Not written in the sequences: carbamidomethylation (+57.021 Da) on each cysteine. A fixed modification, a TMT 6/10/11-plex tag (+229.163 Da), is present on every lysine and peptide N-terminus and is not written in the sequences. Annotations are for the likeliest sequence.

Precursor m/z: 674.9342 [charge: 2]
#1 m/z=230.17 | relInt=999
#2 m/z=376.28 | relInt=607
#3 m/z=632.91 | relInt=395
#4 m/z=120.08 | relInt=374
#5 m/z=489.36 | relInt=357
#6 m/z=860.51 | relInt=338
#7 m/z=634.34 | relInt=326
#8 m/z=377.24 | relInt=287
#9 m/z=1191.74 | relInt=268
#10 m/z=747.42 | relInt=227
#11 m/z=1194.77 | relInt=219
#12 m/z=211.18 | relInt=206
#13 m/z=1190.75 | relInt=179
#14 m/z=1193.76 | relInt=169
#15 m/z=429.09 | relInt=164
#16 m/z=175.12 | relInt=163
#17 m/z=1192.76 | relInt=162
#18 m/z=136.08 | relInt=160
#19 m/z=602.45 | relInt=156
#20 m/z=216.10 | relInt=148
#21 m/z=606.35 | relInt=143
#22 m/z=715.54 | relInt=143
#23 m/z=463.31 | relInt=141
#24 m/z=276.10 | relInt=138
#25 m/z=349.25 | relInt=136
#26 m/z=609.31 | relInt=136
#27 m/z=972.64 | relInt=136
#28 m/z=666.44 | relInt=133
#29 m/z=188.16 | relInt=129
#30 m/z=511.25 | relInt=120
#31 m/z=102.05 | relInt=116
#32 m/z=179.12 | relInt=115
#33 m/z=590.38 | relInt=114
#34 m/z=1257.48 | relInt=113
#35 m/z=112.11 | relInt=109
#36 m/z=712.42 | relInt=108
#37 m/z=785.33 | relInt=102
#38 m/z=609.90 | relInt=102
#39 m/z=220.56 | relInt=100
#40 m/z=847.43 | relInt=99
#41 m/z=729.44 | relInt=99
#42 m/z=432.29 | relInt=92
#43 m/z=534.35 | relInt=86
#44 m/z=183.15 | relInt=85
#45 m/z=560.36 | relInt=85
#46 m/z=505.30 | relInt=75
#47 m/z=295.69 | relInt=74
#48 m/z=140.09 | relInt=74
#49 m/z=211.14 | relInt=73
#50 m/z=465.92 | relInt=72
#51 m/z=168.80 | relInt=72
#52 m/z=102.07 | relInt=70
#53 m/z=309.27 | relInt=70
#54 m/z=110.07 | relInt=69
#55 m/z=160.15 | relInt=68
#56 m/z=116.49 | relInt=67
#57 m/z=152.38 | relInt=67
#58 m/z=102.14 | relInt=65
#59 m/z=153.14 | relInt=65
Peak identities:
y1: 376.28
y2: 489.36
y3: 602.45
y4: 715.54
y6: 972.64
b1: 377.24
b2: 505.30
b3: 634.34
b4: 747.42
b5: 860.51
a1: 349.25
a3: 606.35
imm. E: 102.05
imm. F: 120.08
cleaved tag: 230.17
Top candidate: FQELLLK
Confidence in the match: 0.99
Alternative assignments: none in contention
Modified residues: only the fixed ones; Elemental formula: C59[13C]8H111N11[15N]2O15; Cleavages seen: 6 of 6; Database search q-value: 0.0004; From protein: PIH1 domain-containing protein 1 (Pih1d1, Q4V7F5); Measured neutral mass: 1347.854 Da; Residues the ladder does not order: none

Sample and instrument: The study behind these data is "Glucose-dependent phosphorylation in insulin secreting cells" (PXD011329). Sampled organism(s): Rattus norvegicus. Sample conditions: strain: INS-1E; material: cell lysate; medium: Krebs-Ringer bicarbonate HEPES buffer; multiplexed conditions: high glucose 16.7 mM and low glucose 2.5 mM at 5, 30 and 60 min. Proteins were digested with trypsin. The instrument used was LTQ Orbitrap Elite.